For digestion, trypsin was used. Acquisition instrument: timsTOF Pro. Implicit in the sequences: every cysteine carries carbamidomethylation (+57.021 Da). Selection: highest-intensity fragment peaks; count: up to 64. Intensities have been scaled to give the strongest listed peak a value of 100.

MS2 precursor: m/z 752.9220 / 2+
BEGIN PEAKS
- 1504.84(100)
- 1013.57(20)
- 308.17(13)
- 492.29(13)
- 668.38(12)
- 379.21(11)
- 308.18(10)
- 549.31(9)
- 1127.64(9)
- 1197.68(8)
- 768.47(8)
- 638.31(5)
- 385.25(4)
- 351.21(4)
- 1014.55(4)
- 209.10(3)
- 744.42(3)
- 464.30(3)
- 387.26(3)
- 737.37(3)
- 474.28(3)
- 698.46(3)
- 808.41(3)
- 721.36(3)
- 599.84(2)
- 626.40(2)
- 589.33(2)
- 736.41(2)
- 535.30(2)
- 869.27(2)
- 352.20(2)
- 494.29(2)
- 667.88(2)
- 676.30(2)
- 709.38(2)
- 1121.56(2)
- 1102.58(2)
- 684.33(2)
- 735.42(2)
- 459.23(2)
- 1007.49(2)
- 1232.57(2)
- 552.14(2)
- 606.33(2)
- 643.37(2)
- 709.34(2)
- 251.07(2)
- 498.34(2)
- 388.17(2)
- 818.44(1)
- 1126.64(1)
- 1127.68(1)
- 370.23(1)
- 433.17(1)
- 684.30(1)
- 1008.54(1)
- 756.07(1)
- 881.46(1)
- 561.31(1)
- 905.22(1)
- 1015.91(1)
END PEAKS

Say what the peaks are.
385.25 (y3+ +PIR) | 498.34 (y4+ +I) | 626.40 (y5+ +Q) | 768.47 (y7+ +AA) | 1013.57 (y10+ +GGM) | 1126.64 (y11+ +I) | 1197.68 (y12+ +A) | 667.88 (y13++ +H) | 308.17 (b3+ +GIH) | 379.21 (b4+ +A) | 492.29 (b5+ +I) | 549.31 (b6+ +G) | 606.33 (b7+ +G) | 737.37 (b8+ +M) | 808.41 (b9+ +A) | 474.28 (b5-H2O+) | 1102.58 (b12-H2O+) | 351.21 (a4+) | 464.30 (a5+) | 709.38 (a8+) | 744.42 (precursor-NH3++) | 1504.84 (precursor+)

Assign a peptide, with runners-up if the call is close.
* GIHAIGGMAAQIPIR	0.99

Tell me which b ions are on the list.
b3, b4, b5, b6, b7, b8 and b9.

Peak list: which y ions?
y3, y4, y5, y7, y10, y11, y12 and y13.

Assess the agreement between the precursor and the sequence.
Expected m/z 752.9245; deviation -3.3 ppm.